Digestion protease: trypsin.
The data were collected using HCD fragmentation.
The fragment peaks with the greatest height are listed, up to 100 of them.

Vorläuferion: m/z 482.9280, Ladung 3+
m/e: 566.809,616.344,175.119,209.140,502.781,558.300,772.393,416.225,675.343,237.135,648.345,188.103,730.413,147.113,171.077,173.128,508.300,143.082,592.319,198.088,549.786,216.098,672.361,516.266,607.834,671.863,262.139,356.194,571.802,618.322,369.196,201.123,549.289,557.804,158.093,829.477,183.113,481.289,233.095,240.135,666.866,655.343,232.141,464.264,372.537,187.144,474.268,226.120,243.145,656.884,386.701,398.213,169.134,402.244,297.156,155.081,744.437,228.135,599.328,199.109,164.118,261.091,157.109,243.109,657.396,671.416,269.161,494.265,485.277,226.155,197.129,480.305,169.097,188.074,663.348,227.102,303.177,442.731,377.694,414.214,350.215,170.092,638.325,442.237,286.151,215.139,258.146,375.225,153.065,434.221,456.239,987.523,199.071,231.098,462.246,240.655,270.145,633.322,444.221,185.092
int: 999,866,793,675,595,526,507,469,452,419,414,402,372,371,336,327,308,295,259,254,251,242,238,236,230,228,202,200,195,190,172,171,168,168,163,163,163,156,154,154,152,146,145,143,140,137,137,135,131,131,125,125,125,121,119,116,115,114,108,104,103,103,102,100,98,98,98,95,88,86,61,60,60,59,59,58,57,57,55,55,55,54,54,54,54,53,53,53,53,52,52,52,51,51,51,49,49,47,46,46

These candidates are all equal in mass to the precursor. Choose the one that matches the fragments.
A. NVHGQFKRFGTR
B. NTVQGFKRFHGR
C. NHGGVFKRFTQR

Candidate B: NTVQGFKRFHGR. b and y ions with a match: 3 for A, 11 for B and 3 for C.

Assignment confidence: 99%
Assigned peaks: 175.119 is y(1), 232.141 is y(2), 369.196 is y(3), 516.266 is y(4), 672.361 is y(5), 474.268 is y(7)++, 502.781 is y(8)++, 566.809 is y(9)++, 616.344 is y(10)++, 666.866 is y(11)++, 216.098 is b(2), 157.109 is y(1)-H2O, 158.093 is y(1)-NH3, 655.343 is y(5)-NH3, 987.523 is y(8)-NH3, 494.265 is y(8)-NH3++, 558.300 is y(9)-NH3++, 607.834 is y(10)-NH3++, 198.088 is b(2)-H2O, 199.071 is b(2)-NH3, 297.156 is b(3)-H2O, 188.103 is a(2)
Probably mixed in: ARTSPYPGSEVQR [z=3] - 303.177 is y(2), 402.244 is y(3), 416.225 is b(4), 618.322 is y(5), 675.343 is y(6), 772.393 is y(7)